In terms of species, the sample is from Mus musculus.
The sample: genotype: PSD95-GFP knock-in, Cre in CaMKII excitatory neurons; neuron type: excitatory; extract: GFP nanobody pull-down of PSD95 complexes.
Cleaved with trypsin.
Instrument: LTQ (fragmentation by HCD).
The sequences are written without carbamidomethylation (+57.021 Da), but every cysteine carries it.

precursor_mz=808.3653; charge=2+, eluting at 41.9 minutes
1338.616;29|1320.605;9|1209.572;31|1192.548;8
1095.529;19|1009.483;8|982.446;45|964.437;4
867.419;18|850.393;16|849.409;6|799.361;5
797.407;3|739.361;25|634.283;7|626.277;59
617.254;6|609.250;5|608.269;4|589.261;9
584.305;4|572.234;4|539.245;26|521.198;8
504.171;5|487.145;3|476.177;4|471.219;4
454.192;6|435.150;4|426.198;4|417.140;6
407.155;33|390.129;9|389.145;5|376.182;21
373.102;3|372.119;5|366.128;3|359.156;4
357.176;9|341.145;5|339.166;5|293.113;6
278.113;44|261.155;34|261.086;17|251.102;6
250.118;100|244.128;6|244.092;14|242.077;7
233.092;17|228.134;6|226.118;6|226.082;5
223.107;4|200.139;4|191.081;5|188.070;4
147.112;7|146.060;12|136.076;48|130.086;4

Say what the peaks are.
- 147.112: y1
- 261.155: y2
- 376.182: y3
- 539.245: y4
- 626.277: y5
- 739.361: y6
- 867.419: y7
- 982.446: y8
- 1095.529: y9
- 1209.572: y10
- 1338.616: y11
- 278.113: b2
- 407.155: b3
- 521.198: b4
- 634.283: b5
- 130.086: y1-NH3
- 244.128: y2-NH3
- 359.156: y3-NH3
- 608.269: y5-H2O
- 609.250: y5-NH3
- 849.409: y7-H2O
- 850.393: y7-NH3
- 964.437: y8-H2O
- 1192.548: y10-NH3
- 1320.605: y11-H2O
- 261.086: b2-NH3
- 389.145: b3-H2O
- 390.129: b3-NH3
- 504.171: b4-NH3
- 617.254: b5-NH3
- 250.118: a2
- 799.361: p-H2O++
- 200.139: int NL-CO
- 223.107: int SY-CO
- 226.082: int EN-H2O
- 228.134: int NL
- 233.092: int SY-H2O
- 244.092: int EN
- 251.102: int SY
- 293.113: int YE
- 339.166: int ENL-H2O
- 357.176: int ENL
- 366.128: int SYD
- 471.219: int NLDQ
- 136.076: imm(Y)

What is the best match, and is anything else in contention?
NYENLDQLSYDNK
Match confidence: high